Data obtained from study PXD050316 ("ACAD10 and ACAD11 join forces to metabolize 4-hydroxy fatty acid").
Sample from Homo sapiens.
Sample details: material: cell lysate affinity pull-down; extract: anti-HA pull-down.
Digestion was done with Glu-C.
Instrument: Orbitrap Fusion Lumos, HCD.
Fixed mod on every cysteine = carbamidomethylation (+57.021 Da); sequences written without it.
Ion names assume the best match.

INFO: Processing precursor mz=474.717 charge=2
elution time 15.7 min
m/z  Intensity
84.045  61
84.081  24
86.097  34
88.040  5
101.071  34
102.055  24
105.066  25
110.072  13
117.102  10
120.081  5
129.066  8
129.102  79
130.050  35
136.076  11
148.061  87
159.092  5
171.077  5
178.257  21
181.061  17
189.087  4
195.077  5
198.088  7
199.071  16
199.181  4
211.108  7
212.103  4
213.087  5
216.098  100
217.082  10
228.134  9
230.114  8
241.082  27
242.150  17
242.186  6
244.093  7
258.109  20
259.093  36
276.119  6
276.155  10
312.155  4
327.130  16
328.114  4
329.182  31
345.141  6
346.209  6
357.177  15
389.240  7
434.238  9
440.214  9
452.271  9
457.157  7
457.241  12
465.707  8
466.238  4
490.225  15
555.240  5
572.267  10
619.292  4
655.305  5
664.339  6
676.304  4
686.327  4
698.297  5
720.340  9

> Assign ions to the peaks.
- 148.061: y1 +E
- 276.119: y2 +Q
- 216.098: b2 +SQ
- 329.182: b3 +L
- 457.241: b4 +Q
- 572.267: b5 +D
- 130.050: y1-H2O
- 258.109: y2-H2O
- 259.093: y2-NH3
- 198.088: b2-H2O
- 199.071: b2-NH3
- 312.155: b3-NH3
- 440.214: b4-NH3
- 555.240: b5-NH3
- 655.305: b6-H2O
- 189.087: internal-DT-CO
- 212.103: internal-TQ-H2O
- 217.082: internal-DT
- 230.114: internal-TQ
- 242.150: internal-QL
- 244.093: internal-QD
- 327.130: internal-QDT-H2O
- 345.141: internal-QDT
- 357.177: internal-LQD
- 84.045: E-H2O immonium
- 86.097: L/I immonium
- 88.040: D immonium
- 101.071: Q immonium
- 102.055: E immonium

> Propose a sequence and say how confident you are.
SQLQDTQE
P(correct): 99%

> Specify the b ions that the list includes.
b2, b3, b4 and b5.